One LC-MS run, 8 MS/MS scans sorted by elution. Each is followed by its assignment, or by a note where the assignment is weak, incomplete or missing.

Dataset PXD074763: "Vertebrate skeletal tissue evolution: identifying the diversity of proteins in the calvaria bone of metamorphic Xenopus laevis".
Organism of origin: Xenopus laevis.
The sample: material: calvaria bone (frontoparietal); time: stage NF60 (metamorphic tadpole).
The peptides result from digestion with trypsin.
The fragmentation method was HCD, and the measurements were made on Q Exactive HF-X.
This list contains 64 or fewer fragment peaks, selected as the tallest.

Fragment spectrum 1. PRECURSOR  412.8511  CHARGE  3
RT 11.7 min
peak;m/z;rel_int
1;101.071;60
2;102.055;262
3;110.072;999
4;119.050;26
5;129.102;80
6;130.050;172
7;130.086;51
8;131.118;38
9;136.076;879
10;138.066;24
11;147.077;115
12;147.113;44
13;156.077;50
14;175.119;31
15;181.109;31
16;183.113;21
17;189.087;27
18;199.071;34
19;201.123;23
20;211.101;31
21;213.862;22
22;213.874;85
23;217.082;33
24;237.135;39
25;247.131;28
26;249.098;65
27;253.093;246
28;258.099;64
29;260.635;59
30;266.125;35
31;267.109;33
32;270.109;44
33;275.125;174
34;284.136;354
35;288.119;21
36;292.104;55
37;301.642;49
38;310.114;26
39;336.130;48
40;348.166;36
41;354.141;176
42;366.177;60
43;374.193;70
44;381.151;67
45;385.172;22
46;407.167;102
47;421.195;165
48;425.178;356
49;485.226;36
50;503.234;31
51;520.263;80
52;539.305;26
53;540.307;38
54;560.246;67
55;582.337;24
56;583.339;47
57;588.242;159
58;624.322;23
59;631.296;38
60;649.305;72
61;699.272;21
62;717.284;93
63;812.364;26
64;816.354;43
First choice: HDTAYEVHHQ (high, 99%)
Formula: C53H73N17O18 | Calculated monoisotopic mass: 1235.5319 Da | Peptide ends: one end was not made by the enzyme
Peak annotations:
immonium Q: 101.071
immonium E: 102.055
immonium H: 110.072
y1-NH3: 130.050
immonium Y: 136.076
y1: 147.077
DT-CO internal: 189.087
DT-H2O internal: 199.071
y3 2+: 211.101
DT internal: 217.082
VH internal: 237.135
HH-CO internal: 247.131
b2: 253.093
y4 2+: 260.635
y2-H2O: 266.125
y2-NH3: 267.109
DTA-H2O internal: 270.109
HH internal: 275.125
y2: 284.136
DTA internal: 288.119
b3-H2O: 336.130
EVH-H2O internal: 348.166
b3: 354.141
EVH internal: 366.177
VHH internal: 374.193
b4-H2O: 407.167
y3: 421.195
b4: 425.178
y4-NH3: 503.234
y4: 520.263
a5: 560.246
b5: 588.242
y5-H2O: 631.296
y5: 649.305
b6-H2O: 699.272
b6: 717.284
y6: 812.364
b7: 816.354

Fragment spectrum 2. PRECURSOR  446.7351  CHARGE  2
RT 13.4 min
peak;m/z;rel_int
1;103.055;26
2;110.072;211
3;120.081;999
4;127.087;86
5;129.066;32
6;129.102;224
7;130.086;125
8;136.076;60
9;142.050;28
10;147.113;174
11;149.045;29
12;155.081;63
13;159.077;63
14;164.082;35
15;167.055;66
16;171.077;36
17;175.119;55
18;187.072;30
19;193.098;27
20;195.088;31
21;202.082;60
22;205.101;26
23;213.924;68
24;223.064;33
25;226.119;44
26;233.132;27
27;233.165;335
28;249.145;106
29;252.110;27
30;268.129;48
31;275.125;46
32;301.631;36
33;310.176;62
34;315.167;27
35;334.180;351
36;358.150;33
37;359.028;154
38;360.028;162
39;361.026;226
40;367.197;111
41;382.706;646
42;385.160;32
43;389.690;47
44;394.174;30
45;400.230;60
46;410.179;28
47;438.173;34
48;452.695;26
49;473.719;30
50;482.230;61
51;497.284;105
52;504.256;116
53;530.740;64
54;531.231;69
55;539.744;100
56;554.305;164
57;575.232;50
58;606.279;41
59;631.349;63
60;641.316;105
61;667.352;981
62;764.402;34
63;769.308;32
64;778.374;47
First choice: AGPP(+15.99)GPPGAR (fairly high, 90%)
Formula: C38H61N13O12 | Calculated monoisotopic mass: 891.4563 Da
Peak annotations:
b2: 129.066
y1: 175.119
b3: 226.119
y5 2+: 249.145
GPP(+15.99) internal: 268.129
y7 2+: 334.180
y8 2+: 382.706
y4: 400.230
y5: 497.284
y6: 554.305
y7: 667.352
y8: 764.402

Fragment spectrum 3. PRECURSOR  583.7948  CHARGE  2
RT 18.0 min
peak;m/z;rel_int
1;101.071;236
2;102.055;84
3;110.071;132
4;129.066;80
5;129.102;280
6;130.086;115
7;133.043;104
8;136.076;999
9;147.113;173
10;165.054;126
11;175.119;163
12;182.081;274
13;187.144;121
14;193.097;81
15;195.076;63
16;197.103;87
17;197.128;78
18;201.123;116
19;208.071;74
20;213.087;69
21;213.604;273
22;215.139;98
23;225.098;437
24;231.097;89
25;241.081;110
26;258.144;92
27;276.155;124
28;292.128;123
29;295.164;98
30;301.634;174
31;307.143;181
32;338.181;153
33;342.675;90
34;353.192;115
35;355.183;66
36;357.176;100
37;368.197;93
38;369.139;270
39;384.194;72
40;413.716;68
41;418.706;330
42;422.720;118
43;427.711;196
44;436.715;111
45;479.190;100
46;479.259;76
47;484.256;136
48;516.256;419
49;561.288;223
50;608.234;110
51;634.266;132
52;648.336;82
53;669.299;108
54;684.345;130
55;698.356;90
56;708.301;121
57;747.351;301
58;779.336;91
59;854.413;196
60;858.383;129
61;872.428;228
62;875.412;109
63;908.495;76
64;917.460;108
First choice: SHKYPASTIY (high, 99%)
Formula: C54H79N13O16 | Calculated monoisotopic mass: 1165.5768 Da | Peptide ends: one end was not made by the enzyme
Peak annotations:
immonium H: 110.071
immonium Y: 136.076
y1: 182.081
a2: 197.103
b2: 225.098
y2: 295.164
b6 2+: 342.675
b3: 353.192
PAST internal: 357.176
b8-H2O 2+: 427.711
b8 2+: 436.715
b9-H2O 2+: 484.256
b4: 516.256
b6: 684.345
b8-H2O: 854.413
b8: 872.428

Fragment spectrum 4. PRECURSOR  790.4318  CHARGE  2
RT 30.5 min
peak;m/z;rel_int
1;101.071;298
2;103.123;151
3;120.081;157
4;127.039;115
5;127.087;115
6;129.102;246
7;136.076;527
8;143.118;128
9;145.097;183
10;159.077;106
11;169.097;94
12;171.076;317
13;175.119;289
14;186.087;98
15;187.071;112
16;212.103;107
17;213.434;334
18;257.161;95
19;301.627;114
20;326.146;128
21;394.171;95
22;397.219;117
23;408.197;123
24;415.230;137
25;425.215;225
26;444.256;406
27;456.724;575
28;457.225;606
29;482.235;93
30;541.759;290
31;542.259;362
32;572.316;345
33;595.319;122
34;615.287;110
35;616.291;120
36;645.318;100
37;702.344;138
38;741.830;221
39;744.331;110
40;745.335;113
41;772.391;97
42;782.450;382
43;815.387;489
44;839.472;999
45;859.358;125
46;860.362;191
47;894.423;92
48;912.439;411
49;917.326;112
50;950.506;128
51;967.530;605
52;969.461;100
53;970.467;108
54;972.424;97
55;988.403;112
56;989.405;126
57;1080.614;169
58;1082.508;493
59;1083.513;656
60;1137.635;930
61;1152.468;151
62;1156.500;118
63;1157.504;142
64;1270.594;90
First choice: GTAGGVGLQGPIGAP(+15.99)GVR (medium, 70%); anything else (very low, 30%)
Peak annotations:
immonium Q: 101.071
b2: 159.077
y1: 175.119
AGG internal: 186.087
b3-H2O: 212.103
y2-NH3: 257.161
b5-H2O: 326.146
b6-H2O: 425.215
y4: 444.256
b7-H2O: 482.235
y6: 572.316
b8-H2O: 595.319
y8: 782.450
y9: 839.472
y10-NH3: 950.506
y10: 967.530
y11: 1080.614
y12: 1137.635

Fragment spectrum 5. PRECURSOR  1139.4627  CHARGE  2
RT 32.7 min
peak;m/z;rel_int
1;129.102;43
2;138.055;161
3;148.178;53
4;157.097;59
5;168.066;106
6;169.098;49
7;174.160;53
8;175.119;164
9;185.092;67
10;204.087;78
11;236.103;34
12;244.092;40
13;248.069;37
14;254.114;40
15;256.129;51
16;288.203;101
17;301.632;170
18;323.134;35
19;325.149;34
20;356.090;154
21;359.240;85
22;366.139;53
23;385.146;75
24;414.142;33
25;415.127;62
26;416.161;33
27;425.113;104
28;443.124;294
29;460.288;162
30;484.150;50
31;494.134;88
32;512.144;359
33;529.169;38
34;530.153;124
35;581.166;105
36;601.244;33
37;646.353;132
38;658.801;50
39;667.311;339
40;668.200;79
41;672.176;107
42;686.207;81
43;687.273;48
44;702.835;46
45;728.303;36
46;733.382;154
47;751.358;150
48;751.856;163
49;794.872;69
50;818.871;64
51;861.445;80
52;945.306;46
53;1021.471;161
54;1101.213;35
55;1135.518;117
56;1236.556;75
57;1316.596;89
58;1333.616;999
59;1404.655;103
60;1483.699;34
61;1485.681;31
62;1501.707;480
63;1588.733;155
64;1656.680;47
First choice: C(+39.99)DPSSC(+57.02)SPAPTNC(+57.02)QSGETALR (medium, 70%); anything else (very low, 30%)
Peak annotations:
PS-CO internal: 157.097
PA internal: 169.098
y1: 175.119
PS internal: 185.092
SC(+57.02) internal: 248.069
SPA internal: 256.129
y2: 288.203
b3: 356.090
y3: 359.240
a4: 415.127
C(+57.02)SPA internal: 416.161
b4-H2O: 425.113
b4: 443.124
y4: 460.288
b5-H2O: 512.144
b5: 530.153
PTNC(+57.02)Q internal: 601.244
y6: 646.353
y12-NH3 2+: 658.801
y12 2+: 667.311
b6-H2O: 672.176
y13 2+: 702.835
y7: 733.382
y14 2+: 751.358
y14 2+ isotope: 751.856
y15 2+: 794.872
y8: 861.445
b9: 945.306
y9: 1021.471
y10: 1135.518
y11: 1236.556
y12-NH3: 1316.596
y12: 1333.616
y13: 1404.655
y14-H2O: 1483.699
y14: 1501.707
y15: 1588.733

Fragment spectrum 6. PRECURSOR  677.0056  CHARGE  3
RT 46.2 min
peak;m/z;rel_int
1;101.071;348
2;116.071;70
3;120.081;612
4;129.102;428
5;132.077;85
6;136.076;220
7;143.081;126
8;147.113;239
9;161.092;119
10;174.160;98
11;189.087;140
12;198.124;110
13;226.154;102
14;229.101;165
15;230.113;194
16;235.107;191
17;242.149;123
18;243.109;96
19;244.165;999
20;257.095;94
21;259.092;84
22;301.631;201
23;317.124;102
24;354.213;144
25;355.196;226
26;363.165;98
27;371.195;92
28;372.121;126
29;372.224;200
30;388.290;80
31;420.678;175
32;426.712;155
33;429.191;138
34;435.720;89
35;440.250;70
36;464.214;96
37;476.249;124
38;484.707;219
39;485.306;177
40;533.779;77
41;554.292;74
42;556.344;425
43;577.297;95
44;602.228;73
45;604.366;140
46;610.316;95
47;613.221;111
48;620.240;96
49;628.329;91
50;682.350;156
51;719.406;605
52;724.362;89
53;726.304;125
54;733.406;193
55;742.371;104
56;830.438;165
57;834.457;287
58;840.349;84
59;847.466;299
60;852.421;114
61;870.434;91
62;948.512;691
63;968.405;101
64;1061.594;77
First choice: STS(+79.97)KEINQLTQYALQPK (fairly high, 90%)
Formula: C85H142N23O32P | Calculated monoisotopic mass: 2027.9929 Da
Peak annotations:
immonium Q: 101.071
y1-H2O: 129.102
immonium Y: 136.076
y1: 147.113
a2: 161.092
b2: 189.087
y2-H2O: 226.154
TQ internal: 230.113
YA internal: 235.107
QL internal: 242.149
NQ internal: 243.109
y2: 244.165
y3-H2O: 354.213
y3-NH3: 355.196
QYA internal: 363.165
y3: 372.224
b7 2+: 420.678
b8-H3PO4 2+: 435.720
TQYA internal: 464.214
QYAL internal: 476.249
b8 2+: 484.707
y4: 485.306
y5: 556.344
b5: 613.221
b6-H3PO4: 628.329
y6: 719.406
b6: 726.304
b7-H3PO4: 742.371
y7-NH3: 830.438
b7: 840.349
y7: 847.466
b8-H3PO4: 870.434
y8: 948.512
b8: 968.405
y9: 1061.594

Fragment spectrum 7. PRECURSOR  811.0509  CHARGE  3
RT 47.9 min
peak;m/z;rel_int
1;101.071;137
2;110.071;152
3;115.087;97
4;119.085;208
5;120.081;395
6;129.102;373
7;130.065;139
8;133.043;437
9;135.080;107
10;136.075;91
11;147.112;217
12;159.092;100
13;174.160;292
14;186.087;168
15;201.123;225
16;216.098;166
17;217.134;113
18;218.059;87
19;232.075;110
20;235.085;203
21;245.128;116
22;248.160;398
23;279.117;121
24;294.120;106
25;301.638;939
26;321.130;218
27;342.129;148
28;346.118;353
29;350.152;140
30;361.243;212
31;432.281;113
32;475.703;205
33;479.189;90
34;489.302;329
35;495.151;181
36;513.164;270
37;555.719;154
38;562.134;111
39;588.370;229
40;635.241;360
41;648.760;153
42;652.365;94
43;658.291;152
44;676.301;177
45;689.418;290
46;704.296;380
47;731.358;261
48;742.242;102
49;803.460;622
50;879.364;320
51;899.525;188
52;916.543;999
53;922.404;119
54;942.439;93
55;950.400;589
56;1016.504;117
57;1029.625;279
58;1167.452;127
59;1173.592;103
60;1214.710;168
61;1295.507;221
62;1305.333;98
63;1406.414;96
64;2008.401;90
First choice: SC(+57.02)HP(+15.99)EDPFAC(+57.02)GQILNTVGAITK (low, 50%); SC(+57.02)H(+15.99)PEDPFAC(+57.02)GQILNTVGAITK (very low, 20%); anything else (very low, 30%)
Same sequence; the site is what is uncertain.
Peak annotations under the best match:
immonium Q: 101.071
immonium H: 110.071
immonium F: 120.081
y1-H2O: 129.102
immonium C(cam): 133.043
y1: 147.112
y2: 248.160
EDP internal: 342.129
C(+57.02)GQ internal: 346.118
y3: 361.243
y4: 432.281
y5: 489.302
y6: 588.370
y7: 689.418
b6: 742.242
y8: 803.460
y9-NH3: 899.525
y9: 916.543
y10: 1029.625
y12: 1214.710

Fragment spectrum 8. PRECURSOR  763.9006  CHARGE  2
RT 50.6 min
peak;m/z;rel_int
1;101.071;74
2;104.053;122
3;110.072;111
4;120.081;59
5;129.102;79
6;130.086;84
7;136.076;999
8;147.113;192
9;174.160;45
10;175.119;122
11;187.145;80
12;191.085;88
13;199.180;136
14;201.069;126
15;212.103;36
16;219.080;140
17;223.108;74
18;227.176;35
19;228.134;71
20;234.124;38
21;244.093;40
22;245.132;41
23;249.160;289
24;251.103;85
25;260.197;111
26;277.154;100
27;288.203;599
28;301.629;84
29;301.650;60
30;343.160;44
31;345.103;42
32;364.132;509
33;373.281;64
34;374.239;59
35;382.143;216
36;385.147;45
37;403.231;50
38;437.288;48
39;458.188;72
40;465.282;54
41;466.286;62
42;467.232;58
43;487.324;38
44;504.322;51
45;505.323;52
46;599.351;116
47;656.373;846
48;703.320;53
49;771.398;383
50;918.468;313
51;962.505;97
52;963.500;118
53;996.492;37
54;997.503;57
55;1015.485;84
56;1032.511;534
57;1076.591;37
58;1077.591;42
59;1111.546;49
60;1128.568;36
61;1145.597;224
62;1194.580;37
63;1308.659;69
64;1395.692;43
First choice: YLQDYQDLLNIK selected as M+1 (low, 60%); anything else (low, 40%)
Peak annotations:
immonium Q: 101.071
y1-H2O: 129.102
y1-NH3: 130.086
immonium Y: 136.076
y1: 147.113
a2: 249.160
y2: 260.197
b2: 277.154
y3: 374.239
y4: 487.324